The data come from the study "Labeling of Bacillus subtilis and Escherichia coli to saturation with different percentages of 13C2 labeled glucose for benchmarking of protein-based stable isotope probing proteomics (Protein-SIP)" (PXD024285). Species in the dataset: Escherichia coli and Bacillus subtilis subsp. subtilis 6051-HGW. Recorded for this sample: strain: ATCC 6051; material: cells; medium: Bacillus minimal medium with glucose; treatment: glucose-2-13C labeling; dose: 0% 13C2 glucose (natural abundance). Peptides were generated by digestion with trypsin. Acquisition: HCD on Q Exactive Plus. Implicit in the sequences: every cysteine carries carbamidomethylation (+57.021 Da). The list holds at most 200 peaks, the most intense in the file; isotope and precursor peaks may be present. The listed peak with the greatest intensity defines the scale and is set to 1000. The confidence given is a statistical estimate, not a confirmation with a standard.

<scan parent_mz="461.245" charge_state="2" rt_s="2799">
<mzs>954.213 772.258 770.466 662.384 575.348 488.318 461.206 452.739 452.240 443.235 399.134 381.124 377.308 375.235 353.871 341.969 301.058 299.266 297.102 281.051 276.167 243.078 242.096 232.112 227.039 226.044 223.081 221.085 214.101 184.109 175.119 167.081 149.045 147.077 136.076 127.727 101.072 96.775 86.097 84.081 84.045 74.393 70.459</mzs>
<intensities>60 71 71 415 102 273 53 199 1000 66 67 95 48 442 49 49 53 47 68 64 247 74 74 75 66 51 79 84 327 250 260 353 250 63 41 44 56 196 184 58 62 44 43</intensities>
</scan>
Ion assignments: {"175.119": "y1 +R", "276.167": "y2 +T", "375.235": "y3 +V", "488.318": "y4 +L", "575.348": "y5 +S", "662.384": "y6 +S", "242.096": "b2-H2O", "243.078": "b2-NH3", "101.072": "a1", "232.112": "a2", "452.240": "precursor-H2O^2", "84.045": "imm Q-NH3", "86.097": "imm L/I", "452.739": "precursor-H2O^2 iso1"}
Suggested sequence: QMSSLVTR (0.99)
Molecular formula: C37H68N12O13S
Calculated monoisotopic mass: 920.4750 Da
Bond coverage: 6 of 7
Protein's organism: Bacillus subtilis
Precursor neutral mass: 920.475 Da
Residues whose order the peaks leave open: Q1-M2